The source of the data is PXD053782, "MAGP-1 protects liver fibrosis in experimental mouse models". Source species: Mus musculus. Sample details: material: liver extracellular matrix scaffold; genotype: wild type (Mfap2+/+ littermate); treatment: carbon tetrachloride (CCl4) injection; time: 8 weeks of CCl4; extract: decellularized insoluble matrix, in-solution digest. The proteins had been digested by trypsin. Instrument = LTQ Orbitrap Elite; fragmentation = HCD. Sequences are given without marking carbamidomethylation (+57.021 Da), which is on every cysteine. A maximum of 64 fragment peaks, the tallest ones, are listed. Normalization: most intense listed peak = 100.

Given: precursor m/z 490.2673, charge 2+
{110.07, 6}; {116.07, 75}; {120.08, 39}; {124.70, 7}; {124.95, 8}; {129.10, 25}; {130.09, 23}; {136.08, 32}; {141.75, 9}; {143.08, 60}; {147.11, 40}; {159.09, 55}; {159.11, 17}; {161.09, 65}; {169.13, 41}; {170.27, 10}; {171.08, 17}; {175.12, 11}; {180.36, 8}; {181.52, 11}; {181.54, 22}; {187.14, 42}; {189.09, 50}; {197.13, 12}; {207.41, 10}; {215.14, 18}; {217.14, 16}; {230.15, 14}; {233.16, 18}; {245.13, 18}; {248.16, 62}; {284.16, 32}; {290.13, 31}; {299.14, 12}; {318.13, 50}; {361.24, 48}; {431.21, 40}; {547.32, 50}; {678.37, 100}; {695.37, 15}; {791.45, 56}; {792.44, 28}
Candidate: STIMWLTK, probability 99%
PTMs: none; Calculated mass: 978.5208 Da; Error: -0.8 ppm; Explained intensity: 66%; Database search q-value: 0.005; Observed mass: 978.520 Da
Fragment annotation: y1+ = 147.11, y2+ = 248.16, y3+ = 361.24, y4+ = 547.32, y5+ = 678.37, y6+ = 791.45, b2+ = 189.09, y1-H2O+ = 129.10, y1-NH3+ = 130.09, y2-H2O+ = 230.15, b2-H2O+ = 171.08, b3-H2O+ = 284.16, a2+ = 161.09, int(TI-CO) = 187.14, int(TI-H2O) = 197.13, int(TI) = 215.14, int(IM-CO) = 217.14, int(IM) = 245.13, int(MW-CO) = 290.13, int(MW) = 318.13, int(IMW) = 431.21, immonium W = 159.09